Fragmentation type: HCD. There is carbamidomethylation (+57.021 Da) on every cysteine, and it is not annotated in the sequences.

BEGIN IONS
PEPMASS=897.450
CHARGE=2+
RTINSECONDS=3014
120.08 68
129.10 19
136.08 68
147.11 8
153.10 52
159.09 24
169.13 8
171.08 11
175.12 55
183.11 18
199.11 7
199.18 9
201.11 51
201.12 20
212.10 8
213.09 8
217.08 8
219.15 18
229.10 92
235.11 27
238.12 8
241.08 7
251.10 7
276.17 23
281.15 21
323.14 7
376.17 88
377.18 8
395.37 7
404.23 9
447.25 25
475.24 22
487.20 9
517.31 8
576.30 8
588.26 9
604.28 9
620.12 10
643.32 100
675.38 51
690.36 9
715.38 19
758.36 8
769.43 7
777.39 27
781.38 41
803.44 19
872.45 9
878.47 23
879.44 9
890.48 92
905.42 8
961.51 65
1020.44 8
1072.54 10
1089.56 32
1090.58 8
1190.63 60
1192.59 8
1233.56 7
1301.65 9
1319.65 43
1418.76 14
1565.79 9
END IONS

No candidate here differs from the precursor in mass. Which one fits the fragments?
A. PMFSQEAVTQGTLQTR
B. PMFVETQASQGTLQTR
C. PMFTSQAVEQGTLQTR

PMFVETQASQGTLQTR, labeled B. Tally of matched b and y ions: 9 for A, 16 for B and 9 for C.

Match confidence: 0.99
Fragment ions: immonium F 120.08; y1 175.12; a2 201.11; b2 229.10; y2 276.17; b3 376.17; y3 404.23; b4 475.24; y4 517.31; b5 604.28; y6 675.38; y7 803.44; y8-H2O 872.45; y8 890.48; y9 961.51; y10-NH3 1072.54; y10 1089.56; y11 1190.63; y12-H2O 1301.65; y12 1319.65; y14 1565.79